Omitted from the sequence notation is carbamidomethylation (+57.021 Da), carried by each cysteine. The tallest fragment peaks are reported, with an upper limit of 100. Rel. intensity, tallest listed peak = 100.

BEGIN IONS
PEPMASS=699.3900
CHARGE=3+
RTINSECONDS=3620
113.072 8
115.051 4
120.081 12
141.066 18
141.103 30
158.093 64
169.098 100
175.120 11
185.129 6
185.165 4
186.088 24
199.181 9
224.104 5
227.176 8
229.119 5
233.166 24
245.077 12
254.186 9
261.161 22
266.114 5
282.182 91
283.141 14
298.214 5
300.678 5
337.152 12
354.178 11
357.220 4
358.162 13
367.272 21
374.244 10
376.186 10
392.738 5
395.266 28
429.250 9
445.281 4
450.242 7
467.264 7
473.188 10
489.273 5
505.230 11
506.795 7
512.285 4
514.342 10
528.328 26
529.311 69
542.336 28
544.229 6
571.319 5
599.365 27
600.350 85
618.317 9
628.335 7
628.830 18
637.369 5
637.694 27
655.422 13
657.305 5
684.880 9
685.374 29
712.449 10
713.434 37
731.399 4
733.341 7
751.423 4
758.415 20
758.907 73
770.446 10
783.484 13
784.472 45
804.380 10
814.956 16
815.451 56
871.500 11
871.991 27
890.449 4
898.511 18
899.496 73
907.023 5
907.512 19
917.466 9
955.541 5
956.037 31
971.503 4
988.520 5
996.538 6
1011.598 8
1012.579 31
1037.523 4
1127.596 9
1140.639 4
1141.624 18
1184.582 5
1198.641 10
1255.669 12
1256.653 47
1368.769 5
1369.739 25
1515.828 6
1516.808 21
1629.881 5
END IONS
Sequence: NAPAIIFIDELDAIAPKRE
Certainty: near certain
Runners-up: nothing close
Molecular formula: C95H154N24O29; Error: +8.0 ppm; Protein: Transitional endoplasmic reticulum ATPase (VCP, P55072); Residues: 296-314; Observed mass: 2095.148 Da
Peak labels: y4+ 529.311, y5+ 600.350, y5++ 300.678, y6+ 713.434, y6++ 357.220, y7+ 784.472, y7++ 392.738, y8+ 899.496, y9+ 1012.579, y9++ 506.795, y10+ 1141.624, y10++ 571.319, y11+ 1256.653, y11++ 628.830, y12+ 1369.739, y12++ 685.374, y13+ 1516.808, y13++ 758.907, y14+ 1629.881, y14++ 815.451, y15++ 871.991, y16++ 907.512, y17++ 956.037, y17+++ 637.694, b2+ 186.088, b3+ 283.141, b4+ 354.178, b5+ 467.264, y4-NH3+ 512.285, y16-H2O++ 898.511, b3-NH3+ 266.114, b4-NH3+ 337.152, a2+ 158.093, internal-AP-CO 141.103, internal-AP 169.098, internal-AI 185.129, internal-II-CO 199.181, internal-II 227.176, internal-ID 229.119, internal-IF-CO 233.166, internal-DE 245.077, internal-IF 261.161, internal-PAI 282.182, internal-AII 298.214, internal-IDE 358.162, internal-IIF 374.244, internal-FID 376.186, internal-PAII 395.266, internal-AIIF 445.281, internal-DELD 473.188, internal-IFID 489.273, internal-FIDE 505.230, internal-PAIIF 542.336, internal-PAIIFI 655.422, immonium F 120.081

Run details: The sample material stems from Homo sapiens. Ions fragmented via HCD.